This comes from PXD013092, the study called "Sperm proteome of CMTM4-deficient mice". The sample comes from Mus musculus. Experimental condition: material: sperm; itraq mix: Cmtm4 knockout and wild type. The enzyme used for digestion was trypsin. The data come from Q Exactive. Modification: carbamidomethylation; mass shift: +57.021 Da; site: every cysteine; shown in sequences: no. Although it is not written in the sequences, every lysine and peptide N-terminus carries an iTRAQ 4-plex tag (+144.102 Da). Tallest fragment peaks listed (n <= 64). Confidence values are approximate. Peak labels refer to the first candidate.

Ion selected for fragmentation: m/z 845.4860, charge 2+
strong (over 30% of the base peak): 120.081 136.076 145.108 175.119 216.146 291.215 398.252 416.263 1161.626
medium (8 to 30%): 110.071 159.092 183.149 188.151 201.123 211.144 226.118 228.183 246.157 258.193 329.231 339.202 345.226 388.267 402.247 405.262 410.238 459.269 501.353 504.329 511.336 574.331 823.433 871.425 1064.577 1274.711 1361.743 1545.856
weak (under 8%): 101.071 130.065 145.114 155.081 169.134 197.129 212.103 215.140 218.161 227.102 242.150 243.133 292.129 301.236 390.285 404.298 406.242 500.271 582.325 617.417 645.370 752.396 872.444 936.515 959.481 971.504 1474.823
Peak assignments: y1 (175.119); y6 (752.396); y7 (823.433); y8 (936.515); y9 (1064.577); y10 (1161.626); y11 (1274.711); y12 (1361.743); y13 (1474.823); b1 (216.146); b2 (329.231); b3 (416.263); b3-H2O (398.252); b4-H2O (511.336); a1 (188.151); a2 (301.236); a3 (388.267); int(LP-CO) (183.149); int(LS) (201.123); int(LP) (211.144); int(LE-CO) (215.140); int(PQ) (226.118); int(QL) (242.150); int(LE) (243.133); int(LPQ) (339.202); int(PQLA) (410.238); int(PQLAAT) (582.325); Q immonium (101.071); Y immonium (136.076); intact tag (145.108)
What it could be:
  ALSLPQLAATYLER: 0.99
Modifications: only the fixed ones
Matched intensity: 62%
Cleavages seen: 9 of 13
Measured neutral mass: 1688.957 Da
Stretches of unproven order: A9-E13